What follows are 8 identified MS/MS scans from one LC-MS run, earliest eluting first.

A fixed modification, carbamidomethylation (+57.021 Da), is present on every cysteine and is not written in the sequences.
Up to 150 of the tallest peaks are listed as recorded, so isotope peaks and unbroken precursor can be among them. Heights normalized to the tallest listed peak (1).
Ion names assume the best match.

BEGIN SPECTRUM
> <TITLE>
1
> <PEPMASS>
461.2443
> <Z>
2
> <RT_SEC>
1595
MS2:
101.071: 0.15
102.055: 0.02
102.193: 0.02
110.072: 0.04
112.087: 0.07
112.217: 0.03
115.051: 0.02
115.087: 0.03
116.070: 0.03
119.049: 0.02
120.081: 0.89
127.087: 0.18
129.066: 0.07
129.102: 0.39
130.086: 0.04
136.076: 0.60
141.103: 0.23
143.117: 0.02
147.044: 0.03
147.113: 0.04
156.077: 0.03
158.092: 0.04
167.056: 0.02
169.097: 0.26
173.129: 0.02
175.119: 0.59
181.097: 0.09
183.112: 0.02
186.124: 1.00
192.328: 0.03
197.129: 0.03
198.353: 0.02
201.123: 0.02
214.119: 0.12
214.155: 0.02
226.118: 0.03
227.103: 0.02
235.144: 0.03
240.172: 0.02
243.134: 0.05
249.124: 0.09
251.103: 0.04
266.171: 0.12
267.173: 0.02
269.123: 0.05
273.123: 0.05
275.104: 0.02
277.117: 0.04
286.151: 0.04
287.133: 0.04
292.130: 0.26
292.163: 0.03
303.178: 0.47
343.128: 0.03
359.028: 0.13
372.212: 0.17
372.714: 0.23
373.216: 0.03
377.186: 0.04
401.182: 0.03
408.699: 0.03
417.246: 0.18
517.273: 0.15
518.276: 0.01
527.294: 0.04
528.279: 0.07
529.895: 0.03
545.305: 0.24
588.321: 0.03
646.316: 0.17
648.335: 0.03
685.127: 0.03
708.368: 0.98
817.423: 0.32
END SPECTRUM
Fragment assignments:
- y1 +R, 175.12
- y3 +IE, 417.25
- y4 +Q, 545.31
- y5 +Y, 708.37
- b2 +NV, 214.12
- b3 +Y, 377.19
- y1-NH3, 158.09
- y2-H2O, 286.15
- y2-NH3, 287.13
- y4-H2O, 527.29
- y4-NH3, 528.28
- a2, 186.12
- internal-IE, 243.13
- internal-YQ, 292.13
- imm. Q, 101.07
- imm. E, 102.06
- imm. R-NH3, 112.09
- imm. Y, 136.08
Sequences that fit: {"NVYQIER": "95%"}
Modifications: none | Bonds covered: 4 of 6 | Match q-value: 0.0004

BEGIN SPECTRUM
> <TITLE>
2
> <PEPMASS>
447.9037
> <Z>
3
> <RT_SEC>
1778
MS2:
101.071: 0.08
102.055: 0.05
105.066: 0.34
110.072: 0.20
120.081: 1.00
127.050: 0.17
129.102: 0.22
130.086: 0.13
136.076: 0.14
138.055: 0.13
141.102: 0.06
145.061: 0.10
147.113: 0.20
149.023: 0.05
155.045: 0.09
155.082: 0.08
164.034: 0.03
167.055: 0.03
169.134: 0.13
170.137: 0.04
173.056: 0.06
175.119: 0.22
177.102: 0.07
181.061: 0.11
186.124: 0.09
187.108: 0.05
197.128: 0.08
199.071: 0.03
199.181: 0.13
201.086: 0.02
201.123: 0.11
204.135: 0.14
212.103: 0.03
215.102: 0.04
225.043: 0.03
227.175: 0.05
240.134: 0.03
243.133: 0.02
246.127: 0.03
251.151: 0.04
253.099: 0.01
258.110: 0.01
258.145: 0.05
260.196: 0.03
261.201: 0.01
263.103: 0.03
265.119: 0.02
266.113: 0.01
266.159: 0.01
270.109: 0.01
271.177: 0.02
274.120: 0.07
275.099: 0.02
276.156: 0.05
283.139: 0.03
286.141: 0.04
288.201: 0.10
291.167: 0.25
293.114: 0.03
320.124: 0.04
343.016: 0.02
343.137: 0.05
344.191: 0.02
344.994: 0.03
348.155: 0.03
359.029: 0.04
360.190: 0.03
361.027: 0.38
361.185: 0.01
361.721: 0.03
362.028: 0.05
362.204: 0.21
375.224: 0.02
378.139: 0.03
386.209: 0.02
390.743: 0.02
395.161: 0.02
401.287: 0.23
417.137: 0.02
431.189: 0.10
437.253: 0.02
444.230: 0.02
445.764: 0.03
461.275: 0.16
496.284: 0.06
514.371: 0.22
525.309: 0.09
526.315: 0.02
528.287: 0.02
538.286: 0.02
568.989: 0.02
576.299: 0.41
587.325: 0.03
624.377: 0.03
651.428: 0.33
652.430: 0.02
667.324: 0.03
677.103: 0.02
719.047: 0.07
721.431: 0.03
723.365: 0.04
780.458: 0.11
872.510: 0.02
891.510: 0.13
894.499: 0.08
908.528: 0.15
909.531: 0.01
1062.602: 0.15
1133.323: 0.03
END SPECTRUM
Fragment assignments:
- y1 +R, 175.12
- y2 +L, 288.20
- y3 +I, 401.29
- y4 +I, 514.37
- y5 +H, 651.43
- y6 2+ +E, 390.74
- y7 +Q, 908.53
- y8 2+ +M[Oxidation], 528.29
- y2-NH3, 271.18
- y7-NH3, 891.51
- y7-H2O 2+, 445.76
- y8-CH4SO 2+, 496.28
- y9-CH4SO, 1062.60
- b2-NH3, 199.07
- b3-NH3, 270.11
- b4-NH3, 417.14
- imm. Q, 101.07
- imm. E, 102.06
- imm. H, 110.07
- y5 isotope, 652.43
- y7 isotope, 909.53
Sequences that fit: {"SQAM[Oxidation]QEHIILR": "99%"}
Modifications: oxidation on M4 | Bonds covered: 8 of 10 | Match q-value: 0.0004

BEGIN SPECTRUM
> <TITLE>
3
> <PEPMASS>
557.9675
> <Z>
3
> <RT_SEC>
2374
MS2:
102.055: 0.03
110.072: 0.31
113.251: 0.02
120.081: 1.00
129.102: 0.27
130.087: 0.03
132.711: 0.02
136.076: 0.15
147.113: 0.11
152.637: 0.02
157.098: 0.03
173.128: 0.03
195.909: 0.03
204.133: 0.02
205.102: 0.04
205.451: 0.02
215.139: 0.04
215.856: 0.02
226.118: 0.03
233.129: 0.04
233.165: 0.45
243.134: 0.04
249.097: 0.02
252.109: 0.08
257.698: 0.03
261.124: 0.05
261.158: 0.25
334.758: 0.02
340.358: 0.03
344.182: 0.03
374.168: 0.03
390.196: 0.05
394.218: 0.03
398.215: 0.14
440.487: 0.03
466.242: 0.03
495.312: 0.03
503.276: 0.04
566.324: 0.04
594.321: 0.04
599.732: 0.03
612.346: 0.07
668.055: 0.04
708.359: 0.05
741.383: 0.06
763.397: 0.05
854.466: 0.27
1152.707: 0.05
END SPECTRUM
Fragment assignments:
- y1 +K, 147.11
- y2 +G, 204.13
- y3 +G, 261.16
- y4 +E, 390.20
- y5 +I, 503.28
- y7 +PY, 763.40
- y13 3+, 466.24
- y1-H2O, 129.10
- y1-NH3, 130.09
- b6-NH3, 708.36
- internal-IE-CO, 215.14
- internal-PY-CO, 233.13
- internal-IE, 243.13
- internal-PY, 261.12
- internal-KQH, 394.22
- imm. E, 102.06
- imm. H, 110.07
- imm. F, 120.08
- imm. Y, 136.08
Sequences that fit: {"FKQHPSIAPYIEGGK": "90%"}
Modifications: none | Bonds covered: 7 of 14 | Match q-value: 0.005
Likely also present: FILETLHNK/2 at m/z 557.82, with y3 398.22, y5 612.35, y6 741.38, y7 854.47

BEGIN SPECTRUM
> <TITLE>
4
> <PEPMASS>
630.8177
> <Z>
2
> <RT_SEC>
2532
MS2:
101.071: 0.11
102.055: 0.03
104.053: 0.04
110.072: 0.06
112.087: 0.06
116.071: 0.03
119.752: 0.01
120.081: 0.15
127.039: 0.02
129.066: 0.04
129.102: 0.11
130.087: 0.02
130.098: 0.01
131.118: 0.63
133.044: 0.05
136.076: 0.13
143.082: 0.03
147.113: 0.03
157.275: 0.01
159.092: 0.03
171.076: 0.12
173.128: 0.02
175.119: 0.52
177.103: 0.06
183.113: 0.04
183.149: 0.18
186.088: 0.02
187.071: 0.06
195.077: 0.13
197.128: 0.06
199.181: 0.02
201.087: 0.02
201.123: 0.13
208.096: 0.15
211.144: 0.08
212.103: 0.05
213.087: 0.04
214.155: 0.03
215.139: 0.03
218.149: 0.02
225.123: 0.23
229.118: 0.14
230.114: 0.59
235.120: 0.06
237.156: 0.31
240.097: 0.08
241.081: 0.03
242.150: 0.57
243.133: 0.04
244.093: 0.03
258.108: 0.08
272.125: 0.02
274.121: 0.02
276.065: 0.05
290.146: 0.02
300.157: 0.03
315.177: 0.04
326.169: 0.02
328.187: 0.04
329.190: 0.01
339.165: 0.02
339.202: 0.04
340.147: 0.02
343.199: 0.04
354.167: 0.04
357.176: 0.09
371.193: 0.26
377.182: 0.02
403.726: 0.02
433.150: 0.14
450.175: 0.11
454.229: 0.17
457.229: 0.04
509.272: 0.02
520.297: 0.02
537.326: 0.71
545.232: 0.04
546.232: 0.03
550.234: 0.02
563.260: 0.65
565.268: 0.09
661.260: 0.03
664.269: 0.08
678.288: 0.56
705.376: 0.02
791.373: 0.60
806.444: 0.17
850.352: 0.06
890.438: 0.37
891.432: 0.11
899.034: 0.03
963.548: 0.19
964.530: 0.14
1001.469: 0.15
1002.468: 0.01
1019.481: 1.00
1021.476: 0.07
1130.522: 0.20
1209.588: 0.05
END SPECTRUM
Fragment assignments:
- y1 +R, 175.12
- y2 +D, 290.15
- y3 +C, 450.18
- y4 +I, 563.26
- y5 +D, 678.29
- y6 +I, 791.37
- y7 +V, 890.44
- y8 +E, 1019.48
- b2 +LQ, 242.15
- b3 +E, 371.19
- y3-NH3, 433.15
- y5-NH3, 661.26
- y8-H2O, 1001.47
- y9-NH3, 1130.52
- y9-H2O 2+, 565.27
- b2-NH3, 225.12
- b3-NH3, 354.17
- a2, 214.16
- a3, 343.20
- internal-EV-CO, 201.12
- internal-EV, 229.12
- internal-QE-CO, 230.11
- internal-QE-H2O, 240.10
- internal-QE, 258.11
- internal-IC, 274.12
- internal-CD, 276.07
- internal-VID, 328.19
- internal-QEV-H2O, 339.17
- internal-QEV, 357.18
- internal-EVID, 457.23
- imm. Q, 101.07
- imm. E, 102.06
- imm. R-NH3, 112.09
- imm. C(cam), 133.04
- internal-VID isotope, 329.19
- y8-H2O isotope, 1002.47
Sequences that fit: {"LQEVIDICDR": "99%"}
Modifications: only the fixed ones | Bonds covered: 8 of 9 | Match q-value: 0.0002

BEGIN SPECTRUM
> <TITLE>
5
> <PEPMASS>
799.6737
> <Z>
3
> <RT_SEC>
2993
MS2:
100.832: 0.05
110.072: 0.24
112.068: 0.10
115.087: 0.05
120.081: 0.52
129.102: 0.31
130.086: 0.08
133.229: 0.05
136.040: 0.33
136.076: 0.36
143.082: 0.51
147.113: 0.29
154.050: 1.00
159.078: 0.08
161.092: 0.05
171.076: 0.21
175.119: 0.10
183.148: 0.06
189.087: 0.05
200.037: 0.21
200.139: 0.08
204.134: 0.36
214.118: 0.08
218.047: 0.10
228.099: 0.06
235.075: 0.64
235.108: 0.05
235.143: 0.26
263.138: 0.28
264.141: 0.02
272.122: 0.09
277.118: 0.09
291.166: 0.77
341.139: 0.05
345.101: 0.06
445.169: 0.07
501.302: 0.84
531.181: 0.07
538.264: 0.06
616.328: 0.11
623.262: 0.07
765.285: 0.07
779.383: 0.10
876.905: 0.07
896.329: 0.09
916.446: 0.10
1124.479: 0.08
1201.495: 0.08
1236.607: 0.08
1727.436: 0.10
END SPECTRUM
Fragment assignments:
- y1 +K, 147.11
- y2 +G, 204.13
- y3 +S, 291.17
- y5 +PI, 501.30
- y6 +D, 616.33
- y8 +HY, 916.45
- b2 +SM[Oxidation], 235.08
- y1-H2O, 129.10
- y1-NH3, 130.09
- b2-CH4SO, 171.08
- b3-CH4SO, 272.12
- internal-GT, 159.08
- internal-TS-CO, 161.09
- internal-TS, 189.09
- internal-SF, 235.11
- internal-FE, 277.12
- internal-DHYD, 531.18
- imm. H, 110.07
- imm. F, 120.08
- imm. Y, 136.08
Sequences that fit: {"SM[Oxidation]TSGTGSFEMSFDHYDPISGK": "90%"}
Modifications: oxidation on M2 | Bonds covered: 7 of 21 | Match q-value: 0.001

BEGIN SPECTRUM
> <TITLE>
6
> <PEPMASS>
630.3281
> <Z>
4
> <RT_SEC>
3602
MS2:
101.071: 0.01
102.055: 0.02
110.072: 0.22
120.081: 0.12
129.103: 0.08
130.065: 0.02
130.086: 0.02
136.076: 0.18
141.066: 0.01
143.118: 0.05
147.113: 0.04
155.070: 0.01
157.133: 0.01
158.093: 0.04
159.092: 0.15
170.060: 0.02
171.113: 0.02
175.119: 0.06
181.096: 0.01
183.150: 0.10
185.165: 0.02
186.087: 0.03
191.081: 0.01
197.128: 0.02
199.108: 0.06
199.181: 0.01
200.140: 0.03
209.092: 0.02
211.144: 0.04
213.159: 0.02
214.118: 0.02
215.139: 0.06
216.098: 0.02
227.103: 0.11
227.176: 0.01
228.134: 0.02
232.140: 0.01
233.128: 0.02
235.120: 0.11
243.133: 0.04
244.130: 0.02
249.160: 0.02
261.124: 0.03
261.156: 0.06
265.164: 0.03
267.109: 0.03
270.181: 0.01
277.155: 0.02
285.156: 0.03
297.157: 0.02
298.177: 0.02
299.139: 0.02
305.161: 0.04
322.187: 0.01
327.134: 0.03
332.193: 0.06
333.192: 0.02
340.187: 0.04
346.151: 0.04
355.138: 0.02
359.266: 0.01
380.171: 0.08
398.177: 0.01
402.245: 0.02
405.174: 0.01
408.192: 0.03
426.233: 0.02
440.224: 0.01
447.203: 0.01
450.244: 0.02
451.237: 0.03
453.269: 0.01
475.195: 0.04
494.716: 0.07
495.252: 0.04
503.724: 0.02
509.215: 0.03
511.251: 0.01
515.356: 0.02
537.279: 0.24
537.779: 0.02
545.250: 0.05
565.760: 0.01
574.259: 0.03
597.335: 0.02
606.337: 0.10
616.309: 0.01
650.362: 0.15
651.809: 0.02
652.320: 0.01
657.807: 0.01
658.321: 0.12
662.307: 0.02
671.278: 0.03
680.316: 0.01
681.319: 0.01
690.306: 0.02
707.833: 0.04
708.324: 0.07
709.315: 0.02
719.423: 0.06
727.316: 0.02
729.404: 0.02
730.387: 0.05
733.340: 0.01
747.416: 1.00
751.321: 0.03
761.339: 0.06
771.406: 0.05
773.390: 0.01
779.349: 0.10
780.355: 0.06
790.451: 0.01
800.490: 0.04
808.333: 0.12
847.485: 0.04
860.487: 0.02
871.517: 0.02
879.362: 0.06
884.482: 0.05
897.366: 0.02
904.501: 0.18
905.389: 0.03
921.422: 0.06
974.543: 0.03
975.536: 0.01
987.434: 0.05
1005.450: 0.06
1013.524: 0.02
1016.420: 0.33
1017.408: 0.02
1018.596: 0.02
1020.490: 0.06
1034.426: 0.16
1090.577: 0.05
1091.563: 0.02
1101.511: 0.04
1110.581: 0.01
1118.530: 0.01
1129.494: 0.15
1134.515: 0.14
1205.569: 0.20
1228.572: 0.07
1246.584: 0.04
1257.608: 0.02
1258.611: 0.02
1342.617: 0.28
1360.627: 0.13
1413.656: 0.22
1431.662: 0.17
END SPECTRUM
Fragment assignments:
- y1 +R, 175.12
- y2 +F, 322.19
- y3 +Q, 450.24
- y4 +S, 537.28
- y5 +L, 650.36
- y6 +P, 747.42
- y8 +NI, 974.54
- b2 +EP, 227.10
- b8, 897.37
- b9 +H, 1034.43
- b10 2+ +I, 574.26
- b11 +V, 1246.58
- b12 +N, 1360.63
- b13 +A, 1431.66
- y1-NH3, 158.09
- y2-NH3, 305.16
- y6-H2O, 729.40
- y6-NH3, 730.39
- b2-H2O, 209.09
- b3-H2O, 346.15
- b4-H2O, 475.20
- b8-H2O, 879.36
- b9-H2O, 1016.42
- b10-H2O, 1129.49
- b11-H2O, 1228.57
- b12-H2O, 1342.62
- b13-H2O, 1413.66
- a1, 102.06
- a2, 199.11
- internal-IP-CO, 183.15
- internal-IV-CO, 185.17
- internal-NA, 186.09
- internal-IN-CO, 200.14
- internal-IP, 211.14
- internal-IV, 213.16
- internal-VN, 214.12
- internal-SQ, 216.10
- internal-IN, 228.13
- internal-HE, 267.11
- internal-VNA, 285.16
- internal-PLS, 298.18
- internal-FEAG, 405.17
- internal-PLSQ, 426.23
- imm. Q, 101.07
- imm. H, 110.07
- imm. F, 120.08
Sequences that fit: {"EPHEFEAGHIVNAINIPLSQFR": "99%"}
Modifications: none | Bonds covered: 14 of 21 | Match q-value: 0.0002
Likely also present: HPYFYAPELLYYANK/3 at m/z 630.32, with y1 147.11, b2 235.12, y2 261.16, y3 332.19, y4 495.25, b4 545.25, y5 658.32, y6 771.41, b6 779.35, y7 884.48, b8 1005.45, y8 1013.52, y9 1110.58, b9 1118.53

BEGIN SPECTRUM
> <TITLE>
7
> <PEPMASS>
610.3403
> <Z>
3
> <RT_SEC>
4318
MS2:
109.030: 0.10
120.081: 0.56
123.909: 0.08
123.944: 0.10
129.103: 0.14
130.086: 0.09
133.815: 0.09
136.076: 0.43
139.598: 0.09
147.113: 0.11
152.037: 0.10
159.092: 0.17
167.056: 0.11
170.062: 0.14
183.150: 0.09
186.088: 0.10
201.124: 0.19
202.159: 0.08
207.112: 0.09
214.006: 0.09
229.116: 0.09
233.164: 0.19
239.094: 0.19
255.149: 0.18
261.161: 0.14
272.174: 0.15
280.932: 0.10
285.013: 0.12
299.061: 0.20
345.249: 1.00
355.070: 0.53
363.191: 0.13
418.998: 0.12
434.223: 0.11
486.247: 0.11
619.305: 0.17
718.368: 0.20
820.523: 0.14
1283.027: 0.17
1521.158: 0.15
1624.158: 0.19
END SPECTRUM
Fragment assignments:
- y1 +K, 147.11
- y3 +TD, 363.19
- y4 +A, 434.22
- y6 +NA, 619.31
- y7 +V, 718.37
- b2 +SI, 201.12
- b5 +DIG, 486.25
- y1-H2O, 129.10
- y1-NH3, 130.09
Sequences that fit: {"SIDIGILTANIVNAATDK": "90%"}
Modifications: none | Bonds covered: 7 of 17 | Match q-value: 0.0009

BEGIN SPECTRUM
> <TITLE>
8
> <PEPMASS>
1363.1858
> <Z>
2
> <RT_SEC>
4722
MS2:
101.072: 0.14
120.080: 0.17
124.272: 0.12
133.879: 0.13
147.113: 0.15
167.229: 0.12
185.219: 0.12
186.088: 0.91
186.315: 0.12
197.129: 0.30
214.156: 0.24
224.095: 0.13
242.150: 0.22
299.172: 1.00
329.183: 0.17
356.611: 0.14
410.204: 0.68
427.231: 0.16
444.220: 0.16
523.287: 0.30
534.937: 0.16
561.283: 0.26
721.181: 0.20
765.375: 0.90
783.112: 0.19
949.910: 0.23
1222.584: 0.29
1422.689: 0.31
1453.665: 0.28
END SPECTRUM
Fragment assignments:
- y1 +K, 147.11
- y5, 561.28
- y7 +GF, 765.38
- y12, 1222.58
- b2 +QI, 242.15
- b3 +G, 299.17
- b4 +Q, 427.23
- b4-NH3, 410.20
- b5-NH3, 523.29
- a1, 101.07
- a2, 214.16
- internal-GQ, 186.09
- imm. F, 120.08
Sequences that fit: {"QIGQILSSEGYEVVATAVDGFEGVEK": "90%"}
Modifications: none | Bonds covered: 7 of 25 | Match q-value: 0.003

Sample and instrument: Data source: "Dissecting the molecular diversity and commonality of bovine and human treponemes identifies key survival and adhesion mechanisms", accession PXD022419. Enzyme used for proteolysis: trypsin. Acquired on Q Exactive.